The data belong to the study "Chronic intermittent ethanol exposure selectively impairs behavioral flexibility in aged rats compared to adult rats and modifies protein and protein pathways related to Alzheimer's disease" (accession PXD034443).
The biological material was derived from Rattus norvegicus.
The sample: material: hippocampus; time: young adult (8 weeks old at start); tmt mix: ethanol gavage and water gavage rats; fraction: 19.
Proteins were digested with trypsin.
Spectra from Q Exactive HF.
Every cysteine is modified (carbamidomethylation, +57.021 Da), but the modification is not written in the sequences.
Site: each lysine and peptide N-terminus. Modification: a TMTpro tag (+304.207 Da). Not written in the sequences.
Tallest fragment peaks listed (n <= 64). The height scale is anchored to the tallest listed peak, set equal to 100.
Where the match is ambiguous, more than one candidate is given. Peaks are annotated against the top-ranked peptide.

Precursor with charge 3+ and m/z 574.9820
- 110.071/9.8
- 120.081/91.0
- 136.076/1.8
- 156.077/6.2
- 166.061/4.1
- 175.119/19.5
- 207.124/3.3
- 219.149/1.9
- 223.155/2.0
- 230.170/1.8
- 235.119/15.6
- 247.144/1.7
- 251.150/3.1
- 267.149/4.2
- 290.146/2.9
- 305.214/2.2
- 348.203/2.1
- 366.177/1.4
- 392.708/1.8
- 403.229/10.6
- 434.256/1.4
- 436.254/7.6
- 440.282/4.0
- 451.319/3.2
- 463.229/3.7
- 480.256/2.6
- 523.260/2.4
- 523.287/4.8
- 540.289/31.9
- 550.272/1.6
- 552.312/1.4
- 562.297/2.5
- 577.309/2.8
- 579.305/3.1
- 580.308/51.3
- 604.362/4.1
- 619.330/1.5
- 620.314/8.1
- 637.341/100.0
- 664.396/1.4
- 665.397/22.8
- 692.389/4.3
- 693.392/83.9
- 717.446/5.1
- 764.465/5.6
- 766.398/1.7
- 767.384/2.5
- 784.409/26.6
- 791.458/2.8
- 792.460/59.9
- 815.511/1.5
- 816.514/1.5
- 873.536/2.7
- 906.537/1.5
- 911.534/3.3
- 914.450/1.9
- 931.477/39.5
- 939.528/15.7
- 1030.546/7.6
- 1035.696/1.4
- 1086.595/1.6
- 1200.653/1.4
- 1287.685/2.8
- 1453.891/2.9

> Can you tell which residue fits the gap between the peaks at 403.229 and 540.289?
Here the gap is 137.060, a match for histidine (H) with its residue mass of 137.059.

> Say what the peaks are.
y1 +R: 175.119
y2 +D: 290.146
y3 +L: 403.229
y4 +H: 540.289
y5 +P: 637.341
y6 +F: 784.409
y6²⁺: 392.708
y7 +F: 931.477
y8 +V: 1030.546
y10 +GL: 1200.653
y11 +S: 1287.685
b1 +M: 436.254
b2 +S: 523.287
b3 +G: 580.308
b4 +L: 693.392
b5 +V: 792.460
b6 +F: 939.528
b7 +F: 1086.595
y4-NH3: 523.260
y5-H2O: 619.330
y5-NH3: 620.314
y6-H2O: 766.398
y6-NH3: 767.384
y7-NH3: 914.450
b3-H2O: 562.297
a3: 552.312
a4: 665.397
a5: 764.465
a6: 911.534
internal-PH-CO: 207.124
internal-VF-CO: 219.149
internal-HL-CO: 223.155
internal-PH: 235.119
internal-VF: 247.144
internal-HL: 251.150
internal-PHL: 348.203
internal-HLD: 366.177
internal-PHLD: 463.229
H immonium: 110.071
F immonium: 120.081
cleaved tag: 305.214

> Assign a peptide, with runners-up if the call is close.
1. MSGLVFFPHLDR | confident, 99%

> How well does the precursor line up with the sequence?
Using the theoretical m/z of 574.9822, one obtains an error of -0.4 ppm.